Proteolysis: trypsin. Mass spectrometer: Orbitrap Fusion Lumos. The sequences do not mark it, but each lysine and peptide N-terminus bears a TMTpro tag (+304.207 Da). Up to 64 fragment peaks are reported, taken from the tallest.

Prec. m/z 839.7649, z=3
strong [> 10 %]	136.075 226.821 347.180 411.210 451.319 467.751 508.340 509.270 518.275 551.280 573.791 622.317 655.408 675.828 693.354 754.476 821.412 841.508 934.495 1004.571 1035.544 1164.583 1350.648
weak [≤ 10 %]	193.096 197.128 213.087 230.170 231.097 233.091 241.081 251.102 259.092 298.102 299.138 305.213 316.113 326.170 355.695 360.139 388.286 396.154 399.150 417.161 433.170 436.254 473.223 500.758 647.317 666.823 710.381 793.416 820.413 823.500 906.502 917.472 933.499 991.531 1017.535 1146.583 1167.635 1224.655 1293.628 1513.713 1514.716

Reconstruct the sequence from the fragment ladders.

The 3+ precursor at m/z 839.7649 corresponds to a neutral mass of 2516.273 Da.

y series from the C-terminal end, starting value H2O + H+ (19.018):
y1 451.319: +432.301 = K(+304.21)
y2 508.340: +57.021 = G
y3 655.408: +147.068 = F
y4 754.476: +99.068 = V
y5 841.508: +87.032 = S
y6 1004.571: +163.063 = Y
y7 1167.635: +163.064 = Y
y8 1224.655: +57.020 = G
From the last y ion to the whole peptide (MH+): 1292.63 = a gap that this step does not resolve

b ions read from the N-terminal end; the starting point is a proton (1.007):
b1 436.254: +435.247 = M with the terminal +304.21
b2 551.280: +115.026 = D
b3 622.317: +71.037 = A
b4 693.354: +71.037 = A
b5 821.412: +128.058 = Q
b6 934.495: +113.083 = L/I
b7 1035.544: +101.049 = T
b8 1164.583: +129.039 = E
b9 1293.628: +129.045 = E
b10 1350.648: +57.020 = G
b11 1513.713: +163.065 = Y

The peptide assignment is MDAAQLTEEGYYSVFGK, for which the calculated mass is 2516.275 Da. The mass differences alone cannot distinguish L from I.

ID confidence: firm
Labelled peaks: 136.08 imm. Y, 213.09 internal TE-H2O, 231.10 internal TE, 233.09 internal YS-H2O, 241.08 internal EE-H2O, 251.10 internal YS, 259.09 internal EE, 298.10 internal EEG-H2O, 305.21 tag ion, 316.11 internal EEG, 360.14 internal TEE, 417.16 internal TEEG, 436.25 b1, 451.32 y1, 473.22 internal LTEE, 508.34 y2, 551.28 b2, 622.32 b3, 655.41 y3, 693.35 b4, 754.48 y4, 793.42 a5, 821.41 b5, 823.50 y5-H2O, 841.51 y5, 906.50 a6, 917.47 b6-NH3, 934.50 b6, 1004.57 y6, 1017.54 b7-H2O, 1035.54 b7, 1146.58 b8-H2O, 1164.58 b8, 1167.64 y7, 1224.66 y8, 1293.63 b9, 1350.65 b10, 1513.71 b11, 1514.72 b11 M+1